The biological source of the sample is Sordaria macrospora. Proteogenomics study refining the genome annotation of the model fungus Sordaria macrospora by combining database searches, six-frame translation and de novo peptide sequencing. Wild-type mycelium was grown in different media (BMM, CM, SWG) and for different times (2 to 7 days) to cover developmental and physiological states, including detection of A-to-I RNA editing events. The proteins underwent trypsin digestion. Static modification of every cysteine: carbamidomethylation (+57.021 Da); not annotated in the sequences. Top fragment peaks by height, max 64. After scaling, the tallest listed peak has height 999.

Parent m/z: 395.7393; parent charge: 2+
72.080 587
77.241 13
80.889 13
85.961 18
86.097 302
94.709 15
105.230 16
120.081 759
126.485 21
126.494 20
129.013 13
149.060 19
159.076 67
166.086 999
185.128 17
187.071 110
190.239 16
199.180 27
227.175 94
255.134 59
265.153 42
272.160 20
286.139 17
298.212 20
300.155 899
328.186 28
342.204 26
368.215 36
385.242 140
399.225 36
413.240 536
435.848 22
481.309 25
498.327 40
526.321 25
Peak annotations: [(166.086, "y1"), (300.155, "b3"), (120.081, "imm F"), (72.080, "imm V"), (413.240, "b4"), (86.097, "imm L/I"), (385.242, "a4"), (187.071, "b2"), (227.175, "internal LL"), (159.076, "a2"), (265.153, "y2"), (498.327, "a5"), (199.180, "internal LL-CO"), (526.321, "b5"), (298.212, "internal ALL"), (272.160, "a3"), (185.128, "internal AL")]
ID: DALLLVF (0.90)
Modifications: none | Formula: C39H63N7O10 | Precursor error: +0.5 ppm | Intensity explained: 92% | Bond coverage: 5 of 6 | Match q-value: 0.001 | Cleavage: one end was not made by the enzyme